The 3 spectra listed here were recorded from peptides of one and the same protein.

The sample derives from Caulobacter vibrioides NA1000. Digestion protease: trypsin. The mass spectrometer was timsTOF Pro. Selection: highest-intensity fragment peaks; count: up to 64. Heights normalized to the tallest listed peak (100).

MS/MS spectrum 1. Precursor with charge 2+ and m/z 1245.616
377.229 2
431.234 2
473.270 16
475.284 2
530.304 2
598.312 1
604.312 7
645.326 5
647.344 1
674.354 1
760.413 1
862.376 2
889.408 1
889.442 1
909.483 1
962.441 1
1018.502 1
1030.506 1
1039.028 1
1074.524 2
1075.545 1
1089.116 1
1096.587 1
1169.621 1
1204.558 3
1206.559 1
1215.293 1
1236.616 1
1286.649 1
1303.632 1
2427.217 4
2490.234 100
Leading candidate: ILGM[+15.9949]VDGC[+57.0215]VLLVDAEEGVMPQTK
Est. probability: 0.99
What each peak is:
| m/z | ion |
|---|---|
| 431.234 | b4 |
| 473.270 | y4 |
| 530.304 | b5 |
| 604.312 | y5 |
| 645.326 | b6 |
| 760.413 | y7 |
| 862.376 | b8 |
| 889.442 | y8 |
| 1018.502 | y9 |
| 1030.506 | y19 2+ |
| 1074.524 | b10 |
| 1169.621 | b11-H2O |
| 1204.558 | y11 |
| 1236.616 | precursor-H2O 2+ |
| 1303.632 | y12 |
| 2490.234 | precursor |

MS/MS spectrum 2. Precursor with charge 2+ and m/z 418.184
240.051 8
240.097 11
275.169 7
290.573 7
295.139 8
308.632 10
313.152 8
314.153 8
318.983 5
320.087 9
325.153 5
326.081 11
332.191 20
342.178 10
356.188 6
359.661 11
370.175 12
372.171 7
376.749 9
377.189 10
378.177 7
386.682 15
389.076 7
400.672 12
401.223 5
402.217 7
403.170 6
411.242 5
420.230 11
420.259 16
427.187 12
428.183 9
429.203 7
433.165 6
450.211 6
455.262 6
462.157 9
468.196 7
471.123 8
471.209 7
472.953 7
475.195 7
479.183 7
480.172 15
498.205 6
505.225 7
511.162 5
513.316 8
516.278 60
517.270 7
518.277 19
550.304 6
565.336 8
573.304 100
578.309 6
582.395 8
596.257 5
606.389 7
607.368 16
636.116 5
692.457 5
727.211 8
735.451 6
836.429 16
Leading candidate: DM[+15.9949]GPSGAGK
Est. probability: 0.98
What each peak is:
| m/z | ion |
|---|---|
| 275.169 | y3 |
| 313.152 | int(PSGA) |
| 320.087 | b3 |
| 332.191 | y4 |
| 516.278 | y6 |
| 573.304 | y7 |

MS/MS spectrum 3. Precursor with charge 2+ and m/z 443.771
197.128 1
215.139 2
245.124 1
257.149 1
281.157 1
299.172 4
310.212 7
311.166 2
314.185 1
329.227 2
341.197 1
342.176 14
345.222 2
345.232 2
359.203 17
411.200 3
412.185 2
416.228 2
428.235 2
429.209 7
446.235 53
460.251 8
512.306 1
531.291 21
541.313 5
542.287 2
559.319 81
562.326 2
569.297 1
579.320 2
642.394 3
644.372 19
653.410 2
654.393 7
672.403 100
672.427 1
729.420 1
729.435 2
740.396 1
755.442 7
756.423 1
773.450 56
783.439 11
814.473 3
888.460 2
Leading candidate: ITLLSPSR
Est. probability: 0.99
What each peak is:
| m/z | ion |
|---|---|
| 197.128 | b2-H2O |
| 215.139 | b2 |
| 245.124 | y2-NH3 |
| 310.212 | b3-H2O |
| 342.176 | y3-NH3 |
| 359.203 | y3 |
| 429.209 | y4-NH3 |
| 446.235 | y4 |
| 541.313 | y5-H2O |
| 542.287 | y5-NH3 |
| 559.319 | y5 |
| 654.393 | y6-H2O |
| 672.403 | y6 |
| 755.442 | y7-H2O |
| 756.423 | y7-NH3 |
| 773.450 | y7 |

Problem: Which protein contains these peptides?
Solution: Large ribosomal subunit assembly factor BipA (bipA, A0A0H3C6J8).

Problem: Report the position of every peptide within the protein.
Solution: ILGMVDGCVLLVDAEEGVMPQTK (90-112), DMGPSGAGK (435-443), ITLLSPSR (446-453).

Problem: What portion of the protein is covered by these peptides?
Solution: The peptides include 40 of the 610 residues of the protein (7%).